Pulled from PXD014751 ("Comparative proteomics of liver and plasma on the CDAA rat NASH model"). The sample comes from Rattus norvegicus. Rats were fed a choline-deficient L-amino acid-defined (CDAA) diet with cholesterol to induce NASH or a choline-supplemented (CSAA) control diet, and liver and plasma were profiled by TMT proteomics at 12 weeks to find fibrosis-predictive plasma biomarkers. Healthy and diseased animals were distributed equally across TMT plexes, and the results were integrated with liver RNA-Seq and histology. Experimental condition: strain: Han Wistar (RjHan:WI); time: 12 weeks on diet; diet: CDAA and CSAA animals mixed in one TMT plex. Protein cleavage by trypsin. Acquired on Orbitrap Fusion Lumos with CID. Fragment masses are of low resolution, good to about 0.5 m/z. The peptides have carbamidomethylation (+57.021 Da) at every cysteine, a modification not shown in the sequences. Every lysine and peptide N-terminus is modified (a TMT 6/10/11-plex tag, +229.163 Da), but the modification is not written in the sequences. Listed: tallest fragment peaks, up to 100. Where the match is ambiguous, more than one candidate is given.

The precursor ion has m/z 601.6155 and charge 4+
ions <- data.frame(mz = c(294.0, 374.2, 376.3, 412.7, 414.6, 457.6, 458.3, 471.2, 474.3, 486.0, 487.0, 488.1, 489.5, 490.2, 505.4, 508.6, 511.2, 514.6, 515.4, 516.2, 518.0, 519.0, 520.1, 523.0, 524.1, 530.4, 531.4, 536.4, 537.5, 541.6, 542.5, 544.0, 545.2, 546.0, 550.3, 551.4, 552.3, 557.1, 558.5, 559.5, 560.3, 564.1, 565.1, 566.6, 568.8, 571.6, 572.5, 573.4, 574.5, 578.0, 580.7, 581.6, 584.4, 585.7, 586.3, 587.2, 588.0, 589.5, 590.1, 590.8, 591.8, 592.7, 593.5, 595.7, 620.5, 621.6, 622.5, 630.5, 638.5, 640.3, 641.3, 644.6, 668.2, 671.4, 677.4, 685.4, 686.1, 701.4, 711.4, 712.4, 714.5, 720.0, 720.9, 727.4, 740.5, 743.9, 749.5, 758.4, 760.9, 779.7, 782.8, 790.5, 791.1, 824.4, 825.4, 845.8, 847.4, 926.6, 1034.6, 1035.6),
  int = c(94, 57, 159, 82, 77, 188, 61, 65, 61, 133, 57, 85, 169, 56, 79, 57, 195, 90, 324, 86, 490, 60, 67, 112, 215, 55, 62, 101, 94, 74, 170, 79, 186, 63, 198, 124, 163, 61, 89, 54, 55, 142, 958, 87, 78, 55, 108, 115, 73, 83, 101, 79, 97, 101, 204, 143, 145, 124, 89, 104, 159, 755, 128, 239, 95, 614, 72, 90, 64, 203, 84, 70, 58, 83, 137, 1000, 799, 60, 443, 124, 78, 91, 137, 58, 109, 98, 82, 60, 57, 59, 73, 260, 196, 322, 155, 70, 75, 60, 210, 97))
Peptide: KTLIDVLQPLIAEHQAR (prob. 0.99)
Chemical formula: C103[13C]8H189N27[15N]2O29 | Mass error: -3.6 ppm | Matched intensity: 37% | Measured neutral mass: 2402.433 Da | Residues whose order the peaks leave open: K1-D5, P9-L10, Q15-R17
Peak identities:
  374.2 y3
  511.2 y4
  515.4 b5^2
  518.0 y9^2
  565.1 b6^2
  621.6 b7^2
  638.5 y11^2
  640.3 y5
  641.3 y5+i
  671.4 b2-NH3
  685.4 b8^2
  711.4 y6
  712.4 y6+i
  790.5 b10^2
  824.4 y7
  825.4 y7+i
  1034.6 y9
  1035.6 y9+i